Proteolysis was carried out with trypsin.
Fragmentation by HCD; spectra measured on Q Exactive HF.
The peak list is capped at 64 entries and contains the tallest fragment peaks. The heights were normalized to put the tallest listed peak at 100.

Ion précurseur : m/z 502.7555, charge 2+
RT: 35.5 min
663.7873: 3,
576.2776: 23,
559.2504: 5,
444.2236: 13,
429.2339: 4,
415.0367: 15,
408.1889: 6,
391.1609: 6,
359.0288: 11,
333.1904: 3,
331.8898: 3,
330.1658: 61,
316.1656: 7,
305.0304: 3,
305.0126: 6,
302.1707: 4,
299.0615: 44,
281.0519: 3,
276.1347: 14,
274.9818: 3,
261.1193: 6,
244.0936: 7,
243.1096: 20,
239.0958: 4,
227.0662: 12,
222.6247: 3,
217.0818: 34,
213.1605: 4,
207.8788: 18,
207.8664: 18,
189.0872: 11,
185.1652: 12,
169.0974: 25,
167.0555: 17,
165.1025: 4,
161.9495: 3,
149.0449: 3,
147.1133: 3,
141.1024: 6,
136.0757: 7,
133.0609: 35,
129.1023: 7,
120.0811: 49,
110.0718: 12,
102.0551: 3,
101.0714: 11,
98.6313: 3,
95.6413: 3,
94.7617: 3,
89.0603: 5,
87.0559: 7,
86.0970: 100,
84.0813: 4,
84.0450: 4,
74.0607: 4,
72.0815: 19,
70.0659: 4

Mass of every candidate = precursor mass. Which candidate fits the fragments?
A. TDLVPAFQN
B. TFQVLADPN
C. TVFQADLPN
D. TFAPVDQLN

Pick A, TDLVPAFQN. Series b and y, matched ions: 7 for A, 1 for B, 1 for C and 1 for D.

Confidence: near certain, 99%
Peaks accounted for: 133.0609 = y1, 261.1193 = y2, 408.1889 = y3, 576.2776 = y5, 217.0818 = b2, 330.1658 = b3, 429.2339 = b4, 243.1096 = y2-H2O, 244.0936 = y2-NH3, 391.1609 = y3-NH3, 559.2504 = y5-NH3, 74.0607 = a1, 189.0872 = a2, 302.1707 = a3, 141.1024 = int PA-CO, 169.0974 = int PA, 185.1652 = int LV-CO, 213.1605 = int LV, 276.1347 = int FQ, 316.1656 = int PAF, 444.2236 = int PAFQ, 70.0659 = imm(P), 72.0815 = imm(V), 84.0450 = imm(Q-NH3), 86.0970 = imm(L/I), 87.0559 = imm(N), 101.0714 = imm(Q), 120.0811 = imm(F)